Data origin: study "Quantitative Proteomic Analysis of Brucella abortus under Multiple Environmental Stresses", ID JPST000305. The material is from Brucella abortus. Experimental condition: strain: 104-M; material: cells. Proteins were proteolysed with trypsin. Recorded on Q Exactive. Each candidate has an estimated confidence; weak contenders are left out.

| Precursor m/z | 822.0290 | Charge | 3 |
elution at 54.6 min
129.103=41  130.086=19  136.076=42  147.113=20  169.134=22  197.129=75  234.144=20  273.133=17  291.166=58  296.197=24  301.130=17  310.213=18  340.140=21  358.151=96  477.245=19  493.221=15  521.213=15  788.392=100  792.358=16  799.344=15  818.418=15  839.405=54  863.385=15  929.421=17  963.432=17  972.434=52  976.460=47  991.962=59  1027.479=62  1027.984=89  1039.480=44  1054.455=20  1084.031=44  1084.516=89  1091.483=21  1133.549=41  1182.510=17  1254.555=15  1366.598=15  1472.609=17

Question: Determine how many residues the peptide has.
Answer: The peptide has 21 residues.

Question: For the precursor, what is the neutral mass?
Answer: 2463.065 Da, obtained as 3 × (m/z − 1.00728).

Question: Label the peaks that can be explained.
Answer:
| m/z | ion |
|---|---|
| 147.113 | y1 +K |
| 234.144 | y2 +S |
| 291.166 | y3 +G |
| 477.245 | y4 +W |
| 839.405 | y7 +SFQ |
| 976.460 | y8 +H |
| 1091.483 | y9 +D |
| 1254.555 | y10 +Y |
| 1472.609 | y12 +SM |
| 972.434 | y17^2+ |
| 358.151 | b3 +YGH |
| 521.213 | b4 +Y |
| 792.358 | b7 +SLA |
| 129.103 | y1-18 |
| 130.086 | y1-17 |
| 963.432 | y17-18^2+ |
| 340.140 | b3-18 |
| 493.221 | a4 |
| 136.076 | imm. Y |

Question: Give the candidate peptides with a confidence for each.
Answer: YGHYSLAAESMYDHSFQWGSK
ID confidence: very high, 99%

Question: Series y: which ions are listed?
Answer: y1, y2, y3, y4, y7, y8, y9, y10, y12 and y17.

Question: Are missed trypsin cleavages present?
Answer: No missed cleavages.

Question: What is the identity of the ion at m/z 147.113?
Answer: The peak at m/z 147.113 comes from y1, that is, the last residue (K), charge 1+.